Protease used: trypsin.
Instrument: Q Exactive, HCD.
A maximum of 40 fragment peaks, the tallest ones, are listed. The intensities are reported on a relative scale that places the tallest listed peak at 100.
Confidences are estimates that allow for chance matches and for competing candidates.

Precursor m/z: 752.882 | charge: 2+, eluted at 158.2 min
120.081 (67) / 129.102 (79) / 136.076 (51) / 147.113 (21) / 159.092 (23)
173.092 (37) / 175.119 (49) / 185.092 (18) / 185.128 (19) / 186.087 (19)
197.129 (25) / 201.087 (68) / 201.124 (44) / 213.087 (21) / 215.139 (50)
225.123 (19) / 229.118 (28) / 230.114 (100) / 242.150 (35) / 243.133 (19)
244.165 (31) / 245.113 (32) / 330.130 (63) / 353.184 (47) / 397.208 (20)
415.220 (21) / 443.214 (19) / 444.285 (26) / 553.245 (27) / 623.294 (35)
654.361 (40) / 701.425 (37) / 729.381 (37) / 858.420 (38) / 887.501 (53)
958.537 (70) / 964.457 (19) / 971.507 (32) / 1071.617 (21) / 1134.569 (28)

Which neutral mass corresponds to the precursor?
Evaluating 2 × (m/z − 1.00728) gives 1503.749 Da.

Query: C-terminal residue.
K, that is, lysine.

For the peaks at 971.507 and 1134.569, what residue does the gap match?
The gap equals 163.062 and corresponds to tyrosine (Y), which has a residue mass of 163.063.

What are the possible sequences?
- ELQYLQ[+0.9840]GAIDEPK 0.99

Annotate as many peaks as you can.
147.113 → y1
244.165 → y2
729.381 → y7
858.420 → y8
971.507 → y9
1134.569 → y10
243.133 → b2
129.102 → y1-H2O
225.123 → b2-H2O
353.184 → b3-H2O
215.139 → a2
242.150 → internal GAI
136.076 → immonium Y